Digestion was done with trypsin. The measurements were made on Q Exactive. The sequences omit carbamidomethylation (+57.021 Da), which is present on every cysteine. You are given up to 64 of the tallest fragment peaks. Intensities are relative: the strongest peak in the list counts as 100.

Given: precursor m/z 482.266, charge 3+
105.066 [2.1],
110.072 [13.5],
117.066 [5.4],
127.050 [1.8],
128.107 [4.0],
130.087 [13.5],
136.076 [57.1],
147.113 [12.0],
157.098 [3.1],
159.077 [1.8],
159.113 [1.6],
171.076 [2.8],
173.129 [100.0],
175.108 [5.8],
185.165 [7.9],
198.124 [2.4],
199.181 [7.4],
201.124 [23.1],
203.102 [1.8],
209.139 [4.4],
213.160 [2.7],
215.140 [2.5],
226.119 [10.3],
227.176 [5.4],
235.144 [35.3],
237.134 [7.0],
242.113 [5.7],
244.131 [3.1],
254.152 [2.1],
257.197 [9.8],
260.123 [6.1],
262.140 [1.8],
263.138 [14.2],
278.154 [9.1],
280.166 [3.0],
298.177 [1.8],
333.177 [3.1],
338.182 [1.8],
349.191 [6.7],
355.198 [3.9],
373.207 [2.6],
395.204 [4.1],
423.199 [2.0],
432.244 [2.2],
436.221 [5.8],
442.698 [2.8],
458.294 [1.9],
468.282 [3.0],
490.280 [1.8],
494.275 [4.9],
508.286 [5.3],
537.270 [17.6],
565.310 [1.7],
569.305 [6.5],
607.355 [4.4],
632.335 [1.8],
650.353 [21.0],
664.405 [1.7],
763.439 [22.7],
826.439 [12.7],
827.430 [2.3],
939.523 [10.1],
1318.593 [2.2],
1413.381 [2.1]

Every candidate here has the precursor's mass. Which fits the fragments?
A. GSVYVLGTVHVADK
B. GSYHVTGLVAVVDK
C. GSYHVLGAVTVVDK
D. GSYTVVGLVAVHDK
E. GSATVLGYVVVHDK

A fits best. Compare the matched b and y ions: 8 for A, 2 for B, 2 for C, 3 for D and 2 for E.

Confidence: 0.99
Peaks accounted for: y1+ (147.113), y2+ (262.140), y3+ (333.177), y4+ (432.244), y5+ (569.305), y8+ (826.439), y9+ (939.523), b3+ (244.131), y1-NH3+ (130.087), y6-H2O+ (650.353), b2-H2O+ (127.050), b3-H2O+ (226.119), a2+ (117.066), int. TVH (338.182), int. GTVH (395.204), int. HVAD (423.199), immonium H (110.072), immonium Y (136.076)
Another precursor seems to contribute: SIILTSAMK (2+, m/z 482.28): b2+ (201.124), y2+ (278.154), y3+ (349.191), y4+ (436.221), y5+ (537.270), y7+ (763.439)